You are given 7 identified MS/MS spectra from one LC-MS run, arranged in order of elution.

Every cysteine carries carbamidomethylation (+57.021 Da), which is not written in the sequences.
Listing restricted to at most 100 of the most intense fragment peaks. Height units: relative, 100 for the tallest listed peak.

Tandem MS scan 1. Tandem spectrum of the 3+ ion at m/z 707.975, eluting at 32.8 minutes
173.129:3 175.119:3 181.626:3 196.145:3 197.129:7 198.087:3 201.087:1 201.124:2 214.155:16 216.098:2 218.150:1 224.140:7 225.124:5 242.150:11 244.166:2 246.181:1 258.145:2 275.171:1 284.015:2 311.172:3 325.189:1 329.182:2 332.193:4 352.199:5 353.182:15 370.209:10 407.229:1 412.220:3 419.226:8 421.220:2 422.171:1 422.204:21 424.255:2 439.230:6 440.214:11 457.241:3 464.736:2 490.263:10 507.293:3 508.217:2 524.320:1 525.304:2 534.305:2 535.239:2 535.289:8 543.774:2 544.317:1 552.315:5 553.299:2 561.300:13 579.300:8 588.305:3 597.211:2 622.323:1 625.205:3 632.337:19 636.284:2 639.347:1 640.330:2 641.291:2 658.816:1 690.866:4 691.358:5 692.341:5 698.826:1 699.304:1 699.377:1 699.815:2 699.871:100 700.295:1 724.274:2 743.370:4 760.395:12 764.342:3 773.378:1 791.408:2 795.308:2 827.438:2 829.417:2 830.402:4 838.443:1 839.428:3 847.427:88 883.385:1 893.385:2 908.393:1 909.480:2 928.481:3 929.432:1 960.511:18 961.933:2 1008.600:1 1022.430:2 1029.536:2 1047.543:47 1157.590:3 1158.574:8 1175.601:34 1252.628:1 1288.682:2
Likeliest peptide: GLSEAQQEGEAEEGATSDGEK - 85%
Interpreted peaks: b5-H2O+ at 440.21; y8+ at 764.34; y6+ at 636.28; y9+ at 893.39; y5+ at 535.24; y10+ at 1022.43; b3+ at 258.15; b9-NH3+ at 883.39
Probable co-eluting peptide: QLQSISQAAASGGAK, charge 2, m/z 708.88; its peaks: y2+ at 218.15; b2+ at 242.15; y3+ at 275.17; y4+ at 332.19; b3+ at 370.21; y5+ at 419.23; b4+ at 457.24; y6+ at 490.26; y7+ at 561.30; y8+ at 632.34; y9+ at 760.40; y10+ at 847.43; y11+ at 960.51; y12+ at 1047.54; y13+ at 1175.60; y14+ at 1288.68

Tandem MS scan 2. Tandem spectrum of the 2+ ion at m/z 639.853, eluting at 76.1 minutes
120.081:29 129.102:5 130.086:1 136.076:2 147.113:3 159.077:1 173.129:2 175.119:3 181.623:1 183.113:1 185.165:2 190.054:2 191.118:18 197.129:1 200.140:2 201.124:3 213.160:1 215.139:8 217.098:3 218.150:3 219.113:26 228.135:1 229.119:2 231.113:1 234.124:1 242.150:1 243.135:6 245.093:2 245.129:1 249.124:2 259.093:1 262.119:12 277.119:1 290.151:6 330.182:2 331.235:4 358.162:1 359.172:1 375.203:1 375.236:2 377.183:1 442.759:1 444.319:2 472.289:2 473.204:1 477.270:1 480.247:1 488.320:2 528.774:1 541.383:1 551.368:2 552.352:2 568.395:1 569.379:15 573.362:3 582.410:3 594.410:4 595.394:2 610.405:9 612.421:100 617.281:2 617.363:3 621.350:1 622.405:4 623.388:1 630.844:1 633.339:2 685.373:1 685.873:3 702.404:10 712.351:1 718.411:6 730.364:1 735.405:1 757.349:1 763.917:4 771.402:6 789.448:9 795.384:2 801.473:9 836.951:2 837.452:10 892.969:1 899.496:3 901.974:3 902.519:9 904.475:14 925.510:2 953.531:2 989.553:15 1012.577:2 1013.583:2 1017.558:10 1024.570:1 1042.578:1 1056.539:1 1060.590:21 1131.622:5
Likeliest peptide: FAASTVEEILAK - 99%
Interpreted peaks: immonium F at 120.08; b2+ at 219.11; y10+ at 1060.59; a2+ at 191.12; y9+ at 989.55; y6+ at 702.40; y8+ at 902.52; y7+ at 801.47; b3+ at 290.15; y11+ at 1131.62; y1-H2O+ at 129.10; y3+ at 331.24; y2+ at 218.15; y2-NH3+ at 201.12; y1+ at 147.11; y5+ at 573.36; y4+ at 444.32; y2-H2O+ at 200.14; int(VEE) at 358.16; b4+ at 377.18; y10-H2O+ at 1042.58; y8-H2O++ at 442.76; b4-H2O+ at 359.17; y6-NH3+ at 685.37; prec-H2O++ at 630.84; y1-NH3+ at 130.09
Probable co-eluting peptide: IEFGVEEVIKPSDSLPR, charge 3, m/z 639.01; its peaks: y1+ at 175.12; b2+ at 243.14; y4+ at 472.29; y7+ at 771.40; y8+ at 899.50; y9+ at 1012.58

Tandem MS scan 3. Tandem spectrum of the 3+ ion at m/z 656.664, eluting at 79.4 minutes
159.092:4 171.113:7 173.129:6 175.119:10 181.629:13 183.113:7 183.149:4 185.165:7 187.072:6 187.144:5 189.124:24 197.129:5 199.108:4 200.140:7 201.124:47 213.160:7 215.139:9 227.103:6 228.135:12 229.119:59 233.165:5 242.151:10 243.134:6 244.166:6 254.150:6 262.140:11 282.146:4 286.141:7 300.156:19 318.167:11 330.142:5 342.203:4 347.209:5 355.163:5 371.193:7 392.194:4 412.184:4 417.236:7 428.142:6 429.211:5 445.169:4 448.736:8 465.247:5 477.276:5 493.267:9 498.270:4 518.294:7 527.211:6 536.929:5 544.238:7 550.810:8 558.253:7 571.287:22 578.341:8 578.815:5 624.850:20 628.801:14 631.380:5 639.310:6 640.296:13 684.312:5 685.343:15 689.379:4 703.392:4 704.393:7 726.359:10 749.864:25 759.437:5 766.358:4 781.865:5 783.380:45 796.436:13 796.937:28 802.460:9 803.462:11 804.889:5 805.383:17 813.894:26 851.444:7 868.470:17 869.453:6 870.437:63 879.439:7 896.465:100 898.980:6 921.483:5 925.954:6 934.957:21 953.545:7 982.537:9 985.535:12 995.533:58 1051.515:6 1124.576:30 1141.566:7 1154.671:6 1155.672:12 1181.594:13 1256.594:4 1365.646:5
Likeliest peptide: VELQELNDRFADYIDK - 85%
Interpreted peaks: y14++ at 870.44; b2+ at 229.12; a2+ at 201.12; y13++ at 813.89; y12++ at 749.86; y15++ at 934.96; y13-NH3++ at 805.38; y11++ at 685.34; y10++ at 628.80; y2+ at 262.14; int(ELQ) at 371.19; y15-H2O++ at 925.95; y13-H2O++ at 804.89; y10+ at 1256.59; b3+ at 342.20

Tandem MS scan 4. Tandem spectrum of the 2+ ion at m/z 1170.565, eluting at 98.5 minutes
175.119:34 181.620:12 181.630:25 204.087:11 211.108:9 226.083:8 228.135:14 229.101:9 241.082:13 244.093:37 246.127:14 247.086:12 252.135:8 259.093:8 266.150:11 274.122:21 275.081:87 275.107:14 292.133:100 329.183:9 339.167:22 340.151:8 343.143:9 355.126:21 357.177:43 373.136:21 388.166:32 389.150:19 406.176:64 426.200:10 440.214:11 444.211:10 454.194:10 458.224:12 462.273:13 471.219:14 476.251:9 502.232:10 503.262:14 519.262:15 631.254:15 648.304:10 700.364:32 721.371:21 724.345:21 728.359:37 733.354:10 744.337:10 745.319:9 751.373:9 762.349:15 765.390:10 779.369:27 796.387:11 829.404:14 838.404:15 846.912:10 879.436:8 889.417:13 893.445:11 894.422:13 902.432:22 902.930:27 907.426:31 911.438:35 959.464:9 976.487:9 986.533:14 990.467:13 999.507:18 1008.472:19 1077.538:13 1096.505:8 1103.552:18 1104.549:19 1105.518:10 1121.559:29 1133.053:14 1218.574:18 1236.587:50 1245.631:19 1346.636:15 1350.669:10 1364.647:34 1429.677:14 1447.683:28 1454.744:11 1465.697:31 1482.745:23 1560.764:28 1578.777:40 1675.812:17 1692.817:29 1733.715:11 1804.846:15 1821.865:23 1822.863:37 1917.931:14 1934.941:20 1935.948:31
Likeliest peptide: EENVGLHQTLDQTLNELNCI - 99%
Interpreted peaks: y2+ at 292.13; int(NC) at 275.08; y3+ at 406.18; b11+ at 1236.59; int(LDQ) at 357.18; b14+ at 1578.78; b16+ isotope at 1822.86; int(EN) at 244.09; b16++ at 911.44; b12+ at 1364.65; y3-H2O+ at 388.17; b8+ at 907.43; b13+ at 1465.70; b17+ isotope at 1935.95; b10+ at 1121.56; b15+ at 1692.82; b14-H2O+ at 1560.76; b13-H2O+ at 1447.68; b16-NH3++ at 902.93; b7+ at 779.37; b16+ at 1821.87; b16-H2O++ at 902.43; y2-H2O+ at 274.12; b13-H2O++ at 724.35; b3-H2O+ at 355.13; b3+ at 373.14; b17+ at 1934.94; b9+ at 1008.47; y3-NH3+ at 389.15; y9+ at 1104.55; b10-H2O+ at 1103.55; b11-H2O+ at 1218.57; b15-NH3+ at 1675.81; b16-NH3+ at 1804.85; b12-H2O+ at 1346.64; y4+ at 519.26; b15-NH3++ at 838.40; y6+ at 762.35; int(LN) at 228.14; int(NELN) at 471.22; b17-NH3+ at 1917.93; b9-H2O+ at 990.47; b8-H2O+ at 889.42; b2-H2O+ at 241.08; int(NC-CO) at 247.09; int(QTLD) at 458.22; b13++ at 733.35; b15++ at 846.91; b4-H2O+ at 454.19; y6-H2O+ at 744.34; y5+ at 648.30; y4-NH3+ at 502.23; int(TLN) at 329.18; a7+ at 751.37; y6-NH3+ at 745.32; y8+ at 976.49; int(EN-H2O) at 226.08; b2+ at 259.09; a8+ at 879.44; b19-NH3++ at 1096.51

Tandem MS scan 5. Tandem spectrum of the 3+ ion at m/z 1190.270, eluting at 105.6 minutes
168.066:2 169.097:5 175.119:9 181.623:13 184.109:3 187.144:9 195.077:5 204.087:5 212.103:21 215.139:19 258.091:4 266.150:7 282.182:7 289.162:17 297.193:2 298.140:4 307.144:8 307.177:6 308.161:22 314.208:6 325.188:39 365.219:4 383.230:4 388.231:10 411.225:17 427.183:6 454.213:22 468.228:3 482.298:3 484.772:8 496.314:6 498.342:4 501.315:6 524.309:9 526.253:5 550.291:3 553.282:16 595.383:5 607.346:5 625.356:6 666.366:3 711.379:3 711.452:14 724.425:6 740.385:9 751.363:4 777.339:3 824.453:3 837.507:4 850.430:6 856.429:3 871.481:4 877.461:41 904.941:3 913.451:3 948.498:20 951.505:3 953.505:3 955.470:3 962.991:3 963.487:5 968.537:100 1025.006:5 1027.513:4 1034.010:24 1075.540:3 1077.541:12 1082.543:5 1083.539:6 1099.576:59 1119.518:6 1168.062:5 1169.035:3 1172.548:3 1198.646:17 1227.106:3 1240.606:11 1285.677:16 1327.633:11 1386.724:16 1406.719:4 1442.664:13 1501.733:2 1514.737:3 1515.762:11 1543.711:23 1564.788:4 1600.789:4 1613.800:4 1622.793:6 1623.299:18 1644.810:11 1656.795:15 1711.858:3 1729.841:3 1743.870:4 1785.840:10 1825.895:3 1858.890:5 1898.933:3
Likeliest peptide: NPLPEAEVGKLEESAFNVEETSVMPCPLLVGGR - 90%
Interpreted peaks: y9+ at 968.54; y10+ at 1099.58; b3+ at 325.19; b3-NH3+ at 308.16; b2+ at 212.10; y30++ isotope at 1623.30; int(LPEA) at 411.23; y3+ at 289.16; y11+ at 1198.65; y12+ at 1285.68; y13+ at 1386.72; y7+ at 711.45; y15+ at 1644.81; y14+ at 1515.76; y4+ at 388.23; y1+ at 175.12; y9++ at 484.77; y30++ at 1622.79; int(PEAE) at 427.18; b3-H2O+ at 307.18; y5+ at 501.32; y10-NH3+ isotope at 1083.54; b8+ at 850.43; y10-NH3+ at 1082.54; b2-NH3+ at 195.08; b18++ isotope at 963.49; int(PEAEV) at 526.25; y16+ at 1743.87; b7+ at 751.36; int(PC) at 258.09; b15+ at 1564.79; y8+ at 871.48; int(PEA) at 298.14; b19++ at 1027.51; y30-H2O++ at 1613.80; b13+ at 1406.72; b18++ at 962.99; b16++ at 856.43; y9-NH3+ at 951.51; y10++ at 550.29; a2+ at 184.11; b17++ at 913.45; int(PCPL) at 468.23; b16+ at 1711.86; b17+ at 1825.90; b17-NH3++ at 904.94; a3+ at 297.19

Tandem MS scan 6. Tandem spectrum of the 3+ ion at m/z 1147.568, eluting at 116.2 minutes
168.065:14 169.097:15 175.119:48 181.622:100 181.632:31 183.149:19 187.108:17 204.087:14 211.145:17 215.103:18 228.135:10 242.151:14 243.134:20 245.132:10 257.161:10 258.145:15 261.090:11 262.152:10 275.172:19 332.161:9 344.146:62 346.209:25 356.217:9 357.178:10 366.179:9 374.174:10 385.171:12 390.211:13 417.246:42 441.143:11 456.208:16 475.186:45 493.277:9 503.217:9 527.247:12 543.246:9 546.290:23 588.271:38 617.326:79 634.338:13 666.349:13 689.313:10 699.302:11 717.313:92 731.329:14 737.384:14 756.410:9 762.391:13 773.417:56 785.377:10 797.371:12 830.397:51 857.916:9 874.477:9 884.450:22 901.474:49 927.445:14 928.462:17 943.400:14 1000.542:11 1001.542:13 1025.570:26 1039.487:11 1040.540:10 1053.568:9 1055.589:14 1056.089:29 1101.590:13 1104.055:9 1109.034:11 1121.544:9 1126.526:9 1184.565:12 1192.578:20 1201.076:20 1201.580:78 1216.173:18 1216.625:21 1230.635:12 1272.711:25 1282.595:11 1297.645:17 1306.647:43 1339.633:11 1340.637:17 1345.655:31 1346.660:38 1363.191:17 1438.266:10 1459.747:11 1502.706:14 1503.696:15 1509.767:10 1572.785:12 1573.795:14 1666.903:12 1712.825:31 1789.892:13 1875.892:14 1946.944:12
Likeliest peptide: DVEMLELPIPSEAAASSQNLEDTVQGVAEAAQK - 99%
Interpreted peaks: b6+ at 717.31; y6+ at 617.33; b3+ at 344.15; y8+ at 773.42; b7+ at 830.40; y9+ at 901.47; b4+ at 475.19; y4+ at 417.25; y13+ isotope at 1346.66; b5+ at 588.27; y13+ at 1345.66; y3+ at 346.21; y5+ at 546.29; y9-NH3+ at 884.45; y12+ at 1216.63; y24++ at 1201.08; int(LE) at 243.13; int(LP-CO) at 183.15; y2+ at 275.17; b2+ at 215.10; int(LP) at 211.15; a2+ at 187.11; y26-NH3++ at 1297.65; int(PSEAA) at 456.21; y2-NH3+ at 258.15; y15+ isotope at 1573.80; b8+ at 927.45; y10+ isotope at 1001.54; y11+ at 1101.59; int(PSEAAA) at 527.25; int(PSEA) at 385.17; y15+ at 1572.79; y22++ at 1109.03; y10+ at 1000.54; int(EM) at 261.09; b6-H2O+ at 699.30; int(NL) at 228.14; int(EML) at 374.17; y2-H2O+ at 257.16; a6+ at 689.31; int(ML) at 245.13; int(NLE) at 357.18; b9+ at 1040.54; int(LEL) at 356.22; int(EMLE) at 503.22

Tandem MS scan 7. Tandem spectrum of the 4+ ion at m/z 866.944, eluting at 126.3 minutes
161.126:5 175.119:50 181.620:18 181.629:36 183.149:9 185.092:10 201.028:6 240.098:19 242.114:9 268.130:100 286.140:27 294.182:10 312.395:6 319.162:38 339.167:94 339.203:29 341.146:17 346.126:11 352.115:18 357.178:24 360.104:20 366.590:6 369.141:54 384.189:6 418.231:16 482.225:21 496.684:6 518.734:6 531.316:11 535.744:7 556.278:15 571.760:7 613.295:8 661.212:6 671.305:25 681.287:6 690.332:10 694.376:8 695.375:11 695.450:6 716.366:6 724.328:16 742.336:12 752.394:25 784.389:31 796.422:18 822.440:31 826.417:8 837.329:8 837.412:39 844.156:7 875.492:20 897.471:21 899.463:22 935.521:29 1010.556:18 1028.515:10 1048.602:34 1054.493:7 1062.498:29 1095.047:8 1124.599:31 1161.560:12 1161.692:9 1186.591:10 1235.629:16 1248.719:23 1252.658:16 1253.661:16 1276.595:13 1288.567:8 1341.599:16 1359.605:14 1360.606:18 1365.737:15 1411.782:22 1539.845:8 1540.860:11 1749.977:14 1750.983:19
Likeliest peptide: [Acetyl]-AATAPSAGASAAESATSAEAPLQYSLLLQYLVGDK - 90%
Interpreted peaks: b3-H2O+ at 268.13; b4-H2O+ at 339.17; y3+ at 319.16; y9+ at 1048.60; y7+ at 822.44; int(PLQ) at 339.20; y8+ at 935.52; b3+ at 286.14; b4+ at 357.18; y11+ at 1248.72; y12+ at 1411.78; y15++ at 875.49; y15+ isotope at 1750.98; y4+ at 418.23; y15+ at 1749.98; y13+ isotope at 1540.86; y5+ at 531.32; b2+ at 185.09; y10+ at 1161.69; y13+ at 1539.85; y6+ at 694.38; int(PSAGA) at 384.19

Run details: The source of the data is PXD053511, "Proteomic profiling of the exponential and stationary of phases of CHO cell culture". Sample source (organism): Cricetulus griseus. Conditions of this sample: strain: CHO-K1GS (non-antibody producing); material: cell pellet; medium: CD FortiCHO with 4 mM L-glutamine; treatment: cycloheximide before harvest; dose: 100 µg/ml for 5 min; time: 96 h (exponential phase). Proteins were subjected to digestion with trypsin. Recorded with HCD fragmentation (instrument: Orbitrap Eclipse).